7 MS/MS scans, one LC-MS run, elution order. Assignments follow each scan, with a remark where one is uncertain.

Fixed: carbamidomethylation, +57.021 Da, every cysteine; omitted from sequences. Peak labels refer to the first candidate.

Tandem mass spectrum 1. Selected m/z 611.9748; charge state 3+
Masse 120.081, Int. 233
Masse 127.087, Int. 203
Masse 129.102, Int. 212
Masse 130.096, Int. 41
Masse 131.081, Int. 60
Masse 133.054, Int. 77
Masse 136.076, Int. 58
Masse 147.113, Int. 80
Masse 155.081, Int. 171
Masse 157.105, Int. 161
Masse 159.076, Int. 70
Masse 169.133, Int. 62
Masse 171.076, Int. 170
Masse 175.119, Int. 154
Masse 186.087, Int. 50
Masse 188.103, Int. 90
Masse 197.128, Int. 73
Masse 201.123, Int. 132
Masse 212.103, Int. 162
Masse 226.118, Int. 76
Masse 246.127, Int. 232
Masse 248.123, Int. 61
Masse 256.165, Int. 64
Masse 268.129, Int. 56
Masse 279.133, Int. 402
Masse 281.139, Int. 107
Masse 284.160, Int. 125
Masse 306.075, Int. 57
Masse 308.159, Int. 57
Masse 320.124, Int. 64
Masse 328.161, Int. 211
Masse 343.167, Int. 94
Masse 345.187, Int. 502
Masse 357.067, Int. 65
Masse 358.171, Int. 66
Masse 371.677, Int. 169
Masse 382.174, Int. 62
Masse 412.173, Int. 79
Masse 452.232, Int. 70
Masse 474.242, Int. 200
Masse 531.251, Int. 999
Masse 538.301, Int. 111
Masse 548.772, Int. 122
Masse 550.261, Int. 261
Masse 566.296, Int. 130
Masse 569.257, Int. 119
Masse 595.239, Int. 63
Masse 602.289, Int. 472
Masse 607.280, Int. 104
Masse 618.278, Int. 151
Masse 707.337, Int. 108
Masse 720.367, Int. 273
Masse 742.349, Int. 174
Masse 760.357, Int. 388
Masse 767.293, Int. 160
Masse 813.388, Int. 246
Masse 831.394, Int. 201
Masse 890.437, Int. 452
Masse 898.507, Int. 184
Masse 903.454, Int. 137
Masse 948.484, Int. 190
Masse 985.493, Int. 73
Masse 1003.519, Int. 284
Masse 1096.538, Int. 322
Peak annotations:
175.119  y1 +R
345.187  y3 +P(ox)G
531.251  y5 +GE
602.289  y6 +A
760.357  y8 +GT
831.394  y9 +A
155.081  b2 +GP
268.129  b3 +P(ox)
550.261  b6 +GPQ
607.280  b7 +G
720.367  b8 +L
890.437  b10 +P(ox)G
1003.519  b11 +L
328.161  y3-NH3
343.167  y7-H2O²⁺
742.349  y8-H2O
371.677  y8-H2O²⁺
813.388  y9-H2O
1096.538  y12-H2O
548.772  y12-H2O²⁺
127.087  a2
131.081  internal-GT-CO
159.076  internal-GT
171.076  internal-P(ox)G
186.087  internal-QG
226.118  internal-PQ
284.160  internal-GLP(ox)
566.296  internal-P(ox)GPQGL
Top hit: GPP(ox)GPQGLP(ox)GLAGTAGEP(ox)GR
Estimated probability: 70%

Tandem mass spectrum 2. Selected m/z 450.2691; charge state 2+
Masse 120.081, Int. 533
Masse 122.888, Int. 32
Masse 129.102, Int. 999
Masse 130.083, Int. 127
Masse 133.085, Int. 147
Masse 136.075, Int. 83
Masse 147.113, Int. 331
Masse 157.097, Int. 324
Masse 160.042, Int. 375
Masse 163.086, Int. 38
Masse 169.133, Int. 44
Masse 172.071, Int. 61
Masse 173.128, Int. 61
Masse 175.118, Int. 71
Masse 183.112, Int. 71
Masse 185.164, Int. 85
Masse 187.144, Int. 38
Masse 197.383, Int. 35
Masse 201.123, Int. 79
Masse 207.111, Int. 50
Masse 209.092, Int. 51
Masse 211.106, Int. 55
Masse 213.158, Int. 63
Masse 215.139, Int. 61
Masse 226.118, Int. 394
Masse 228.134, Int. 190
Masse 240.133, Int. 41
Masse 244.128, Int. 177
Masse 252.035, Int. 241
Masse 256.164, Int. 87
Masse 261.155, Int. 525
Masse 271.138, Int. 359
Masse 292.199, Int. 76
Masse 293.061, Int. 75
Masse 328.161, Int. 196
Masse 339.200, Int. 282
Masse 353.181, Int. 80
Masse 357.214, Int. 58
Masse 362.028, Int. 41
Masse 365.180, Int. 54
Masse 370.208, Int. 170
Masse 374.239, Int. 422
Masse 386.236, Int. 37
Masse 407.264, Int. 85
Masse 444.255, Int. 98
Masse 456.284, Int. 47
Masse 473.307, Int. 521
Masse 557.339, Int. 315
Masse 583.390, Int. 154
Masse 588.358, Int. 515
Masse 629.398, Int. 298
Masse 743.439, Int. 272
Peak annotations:
147.113  y1 +K
261.155  y2 +N
374.239  y3 +L
473.307  y4 +V
629.398  y6 +GV
743.439  y7 +N
157.097  b1 +(carb)-L
271.138  b2 +N
328.161  b3 +G
244.128  y2-NH3
357.214  y3-NH3
456.284  y4-NH3
129.102  a1
172.071  internal-NG
185.164  internal-VL-CO
213.158  internal-VL
228.134  internal-LN
256.164  internal-GVV
370.208  internal-NGVV
Top hit: (carb)-LNGVVLNK
Estimated probability: 90%

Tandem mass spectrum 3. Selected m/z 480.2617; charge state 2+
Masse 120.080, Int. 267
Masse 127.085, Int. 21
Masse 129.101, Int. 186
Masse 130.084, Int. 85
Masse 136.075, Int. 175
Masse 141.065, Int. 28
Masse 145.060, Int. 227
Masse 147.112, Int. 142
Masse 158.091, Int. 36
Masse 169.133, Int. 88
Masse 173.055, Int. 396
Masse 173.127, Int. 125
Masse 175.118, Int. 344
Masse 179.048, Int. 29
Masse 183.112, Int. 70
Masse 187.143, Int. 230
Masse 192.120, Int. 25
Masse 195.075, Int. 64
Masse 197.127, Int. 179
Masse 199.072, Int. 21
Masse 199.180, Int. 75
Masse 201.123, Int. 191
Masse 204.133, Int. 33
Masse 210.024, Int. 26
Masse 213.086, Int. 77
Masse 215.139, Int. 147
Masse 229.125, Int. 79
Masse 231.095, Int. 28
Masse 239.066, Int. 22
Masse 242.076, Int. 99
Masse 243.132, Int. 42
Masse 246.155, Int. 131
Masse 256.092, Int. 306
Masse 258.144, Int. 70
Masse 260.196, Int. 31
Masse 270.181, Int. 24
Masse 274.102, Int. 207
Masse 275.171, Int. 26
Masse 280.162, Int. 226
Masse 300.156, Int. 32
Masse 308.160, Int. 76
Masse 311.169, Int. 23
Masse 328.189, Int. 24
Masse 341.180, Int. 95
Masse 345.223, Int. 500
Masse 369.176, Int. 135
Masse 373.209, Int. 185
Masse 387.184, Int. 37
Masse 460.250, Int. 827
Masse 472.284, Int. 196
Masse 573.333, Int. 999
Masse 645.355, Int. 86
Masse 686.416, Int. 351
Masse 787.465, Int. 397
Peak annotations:
175.118  y1 +R
246.155  y2 +A
345.223  y3 +V
460.250  y4 +D
573.333  y5 +I
686.416  y6 +L
787.465  y7 +T
173.055  b1 +(carb)-E
274.102  b2 +T
387.184  b3 +L
158.091  y1-NH3
256.092  b2-H2O
369.176  b3-H2O
145.060  a1
187.143  internal-TL-CO
197.127  internal-TL-H2O
215.139  internal-TL
Top hit: (carb)-ETLIDVAR
Estimated probability: 90%

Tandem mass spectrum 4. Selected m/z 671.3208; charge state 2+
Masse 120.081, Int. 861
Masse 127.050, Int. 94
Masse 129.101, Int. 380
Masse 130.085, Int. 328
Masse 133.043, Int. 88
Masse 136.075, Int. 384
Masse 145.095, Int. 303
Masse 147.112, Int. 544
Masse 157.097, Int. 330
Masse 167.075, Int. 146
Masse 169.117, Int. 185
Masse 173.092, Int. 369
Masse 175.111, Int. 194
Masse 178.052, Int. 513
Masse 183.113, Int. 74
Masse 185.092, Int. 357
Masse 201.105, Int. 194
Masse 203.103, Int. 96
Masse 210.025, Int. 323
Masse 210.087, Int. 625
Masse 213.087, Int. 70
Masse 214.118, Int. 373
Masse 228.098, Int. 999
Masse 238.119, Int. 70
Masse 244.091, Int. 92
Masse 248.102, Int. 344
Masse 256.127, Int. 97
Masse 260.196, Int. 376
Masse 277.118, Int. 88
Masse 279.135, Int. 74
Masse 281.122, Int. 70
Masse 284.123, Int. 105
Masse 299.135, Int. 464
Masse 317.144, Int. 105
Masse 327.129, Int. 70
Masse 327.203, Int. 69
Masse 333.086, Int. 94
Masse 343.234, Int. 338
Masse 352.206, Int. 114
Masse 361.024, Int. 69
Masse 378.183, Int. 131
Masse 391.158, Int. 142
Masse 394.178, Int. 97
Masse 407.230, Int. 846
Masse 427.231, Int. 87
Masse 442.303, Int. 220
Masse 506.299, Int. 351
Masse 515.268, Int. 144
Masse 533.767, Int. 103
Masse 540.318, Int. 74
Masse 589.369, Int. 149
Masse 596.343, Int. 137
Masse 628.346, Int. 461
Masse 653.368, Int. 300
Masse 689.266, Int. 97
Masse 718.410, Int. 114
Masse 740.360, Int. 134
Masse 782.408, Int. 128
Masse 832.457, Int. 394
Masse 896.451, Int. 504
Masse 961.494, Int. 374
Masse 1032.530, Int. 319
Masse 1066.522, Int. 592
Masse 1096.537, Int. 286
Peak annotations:
147.112  y1 +K
260.196  y2 +L
407.230  y3 +M(ox)
506.299  y4 +V
653.368  y5 +F
782.408  y6 +E
896.451  y7 +N
1096.537  y9 +AE
317.144  b3 +(carb)-TTA
689.266  b6 +ENE
129.101  y1-H2O
130.085  y1-NH3
343.234  y3-CH4SO
442.303  y4-CH4SO
589.369  y5-CH4SO
718.410  y6-CH4SO
832.457  y7-CH4SO
961.494  y8-CH4SO
1032.530  y9-CH4SO
228.098  b2-H2O
299.135  b3-H2O
391.158  internal-NEF
394.178  internal-FVM(ox)
120.081  Imm-F
Top hit: (carb)-TTAENEFVM(ox)LK
Estimated probability: 90%

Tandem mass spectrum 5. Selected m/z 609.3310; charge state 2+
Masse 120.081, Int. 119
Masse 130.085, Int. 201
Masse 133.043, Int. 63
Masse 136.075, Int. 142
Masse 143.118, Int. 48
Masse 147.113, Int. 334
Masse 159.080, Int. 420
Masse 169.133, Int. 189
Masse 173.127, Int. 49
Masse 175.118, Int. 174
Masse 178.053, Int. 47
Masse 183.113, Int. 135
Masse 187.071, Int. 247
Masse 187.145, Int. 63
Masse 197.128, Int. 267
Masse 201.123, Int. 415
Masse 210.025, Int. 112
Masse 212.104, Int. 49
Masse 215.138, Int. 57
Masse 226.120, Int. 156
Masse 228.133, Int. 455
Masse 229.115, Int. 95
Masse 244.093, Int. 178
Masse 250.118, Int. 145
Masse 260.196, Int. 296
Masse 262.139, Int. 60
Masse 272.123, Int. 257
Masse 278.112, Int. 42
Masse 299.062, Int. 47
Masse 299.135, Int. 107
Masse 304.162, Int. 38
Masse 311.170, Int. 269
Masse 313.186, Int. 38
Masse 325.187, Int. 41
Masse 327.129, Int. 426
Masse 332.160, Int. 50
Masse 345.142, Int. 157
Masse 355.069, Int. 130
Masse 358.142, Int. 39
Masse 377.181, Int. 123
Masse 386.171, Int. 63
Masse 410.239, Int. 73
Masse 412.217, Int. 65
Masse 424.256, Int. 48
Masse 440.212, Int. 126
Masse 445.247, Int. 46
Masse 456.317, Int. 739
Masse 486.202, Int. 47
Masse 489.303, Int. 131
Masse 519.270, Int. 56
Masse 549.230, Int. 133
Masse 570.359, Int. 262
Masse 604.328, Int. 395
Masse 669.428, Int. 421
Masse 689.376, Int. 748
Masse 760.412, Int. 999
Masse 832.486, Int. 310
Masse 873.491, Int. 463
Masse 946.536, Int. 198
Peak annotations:
147.113  y1 +K
260.196  y2 +I
456.317  y4 +PV
570.359  y5 +N
669.428  y6 +V
832.486  y7 +Y
946.536  y8 +N
272.123  b2 +(carb)-DI
549.230  b4 +NY
130.085  y1-NH3
311.170  internal-VNP
377.181  internal-NYV
410.239  internal-VNPV
424.256  internal-NPVI
136.075  Imm-Y
Top hit: (carb)-DINYVNPVIK
Estimated probability: 80%

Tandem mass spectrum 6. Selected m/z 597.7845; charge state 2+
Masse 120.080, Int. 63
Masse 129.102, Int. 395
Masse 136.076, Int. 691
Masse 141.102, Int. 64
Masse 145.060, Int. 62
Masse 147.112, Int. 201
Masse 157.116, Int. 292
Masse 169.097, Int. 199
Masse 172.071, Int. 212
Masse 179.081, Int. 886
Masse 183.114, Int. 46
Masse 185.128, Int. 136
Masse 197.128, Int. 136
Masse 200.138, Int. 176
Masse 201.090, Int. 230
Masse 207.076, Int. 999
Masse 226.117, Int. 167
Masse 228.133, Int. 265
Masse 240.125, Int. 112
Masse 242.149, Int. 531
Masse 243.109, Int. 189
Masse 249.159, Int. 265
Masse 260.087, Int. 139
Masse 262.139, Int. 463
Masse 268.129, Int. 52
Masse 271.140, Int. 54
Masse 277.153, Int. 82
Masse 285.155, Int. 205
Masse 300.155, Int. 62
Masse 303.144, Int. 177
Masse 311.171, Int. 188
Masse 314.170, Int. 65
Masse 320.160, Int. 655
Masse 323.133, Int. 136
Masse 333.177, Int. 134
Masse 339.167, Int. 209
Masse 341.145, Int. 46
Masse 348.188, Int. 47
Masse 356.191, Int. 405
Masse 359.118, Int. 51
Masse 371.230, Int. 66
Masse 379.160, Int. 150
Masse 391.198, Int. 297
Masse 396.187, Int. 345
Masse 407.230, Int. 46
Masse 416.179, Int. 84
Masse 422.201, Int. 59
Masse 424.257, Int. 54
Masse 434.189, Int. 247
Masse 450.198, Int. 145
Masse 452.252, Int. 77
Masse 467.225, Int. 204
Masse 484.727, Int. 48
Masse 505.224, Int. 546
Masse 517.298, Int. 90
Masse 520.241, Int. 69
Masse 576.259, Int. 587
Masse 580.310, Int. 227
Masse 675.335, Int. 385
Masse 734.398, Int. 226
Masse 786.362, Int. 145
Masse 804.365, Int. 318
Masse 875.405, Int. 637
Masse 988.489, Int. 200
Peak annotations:
147.112  y1 +K
262.139  y2 +D
434.189  y4 +GD
505.224  y5 +A
576.259  y6 +A
675.335  y7 +V
804.365  y8 +E
875.405  y9 +A
988.489  y10 +L
207.076  b1 +(carb)-Y
320.160  b2 +L
391.198  b3 +A
520.241  b4 +E
129.102  y1-H2O
416.179  y4-H2O
786.362  y8-H2O
179.081  a1
185.128  internal-LA
242.149  internal-VAA
300.155  internal-AEV
314.170  internal-LAE
359.118  internal-AGDD
136.076  Imm-Y
Top hit: (carb)-YLAEVAAGDDK
Estimated probability: 90%

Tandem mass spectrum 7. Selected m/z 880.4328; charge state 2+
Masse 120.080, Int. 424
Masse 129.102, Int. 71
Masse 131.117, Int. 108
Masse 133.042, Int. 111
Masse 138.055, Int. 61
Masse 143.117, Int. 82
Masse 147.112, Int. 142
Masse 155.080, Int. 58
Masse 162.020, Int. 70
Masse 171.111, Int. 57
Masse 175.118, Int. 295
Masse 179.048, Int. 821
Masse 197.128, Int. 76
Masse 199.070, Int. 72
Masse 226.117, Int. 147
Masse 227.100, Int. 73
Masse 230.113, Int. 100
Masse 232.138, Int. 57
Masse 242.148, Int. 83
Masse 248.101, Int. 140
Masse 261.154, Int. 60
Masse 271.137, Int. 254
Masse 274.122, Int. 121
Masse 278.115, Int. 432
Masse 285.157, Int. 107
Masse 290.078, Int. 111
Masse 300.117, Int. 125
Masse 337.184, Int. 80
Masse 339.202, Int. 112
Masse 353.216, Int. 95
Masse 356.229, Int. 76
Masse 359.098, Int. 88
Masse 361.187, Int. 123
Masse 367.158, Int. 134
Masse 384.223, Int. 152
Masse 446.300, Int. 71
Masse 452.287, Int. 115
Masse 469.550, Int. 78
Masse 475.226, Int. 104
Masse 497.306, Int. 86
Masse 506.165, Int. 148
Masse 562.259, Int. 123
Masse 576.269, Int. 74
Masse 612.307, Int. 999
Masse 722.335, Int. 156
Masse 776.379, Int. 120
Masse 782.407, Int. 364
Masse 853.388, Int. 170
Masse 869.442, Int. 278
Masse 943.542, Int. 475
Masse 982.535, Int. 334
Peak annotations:
175.118  y1 +R
612.307  y6
782.407  y8 +GL
869.442  y9 +S
982.535  y10 +L
248.101  b2 +(carb)-GF
361.187  b3 +L
475.226  b4 +N
562.259  b5 +S
226.117  internal-PAG
339.202  internal-GLPA
120.080  Imm-F
Top hit: (carb)-GFLNSSELSGLPAGPDR
Estimated probability: 90%

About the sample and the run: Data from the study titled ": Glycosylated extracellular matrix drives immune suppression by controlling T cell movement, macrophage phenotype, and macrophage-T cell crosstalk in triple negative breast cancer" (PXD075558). The sample under study is from Homo sapiens. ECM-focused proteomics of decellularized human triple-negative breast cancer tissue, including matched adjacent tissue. Digestion: trypsin. These spectra were measured on Q Exactive.